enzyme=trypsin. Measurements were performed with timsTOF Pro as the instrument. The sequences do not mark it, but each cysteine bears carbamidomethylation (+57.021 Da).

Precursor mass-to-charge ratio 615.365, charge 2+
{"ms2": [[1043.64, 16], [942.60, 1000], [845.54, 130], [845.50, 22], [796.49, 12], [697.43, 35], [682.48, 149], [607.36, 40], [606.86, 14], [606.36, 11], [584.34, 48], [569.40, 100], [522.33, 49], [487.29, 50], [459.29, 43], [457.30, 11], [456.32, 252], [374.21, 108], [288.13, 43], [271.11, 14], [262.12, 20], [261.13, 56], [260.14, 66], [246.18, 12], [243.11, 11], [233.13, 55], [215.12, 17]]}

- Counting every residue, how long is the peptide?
  It has 10 residues.

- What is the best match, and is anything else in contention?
  WTPYLIPLVK (very strong, 99%)

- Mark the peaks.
  246.18 is y2, 260.14 is a2, 288.13 is b2, 374.21 is internal PYL, 456.32 is y4, 522.33 is y9++, 569.40 is y5, 584.34 is internal PYLIP, 606.36 is parent-H2O++, 606.86 is parent-NH3++, 682.48 is y6, 697.43 is internal PYLIPL, 845.54 is y7, 942.60 is y8, 1043.64 is y9

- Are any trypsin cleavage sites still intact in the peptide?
  Zero.

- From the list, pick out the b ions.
  b2.

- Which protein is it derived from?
  Aldo/keto reductase (Amuc_1807, B2UN14), residues 124 to 133.

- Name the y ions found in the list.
  y2, y4, y5, y6, y7, y8 and y9.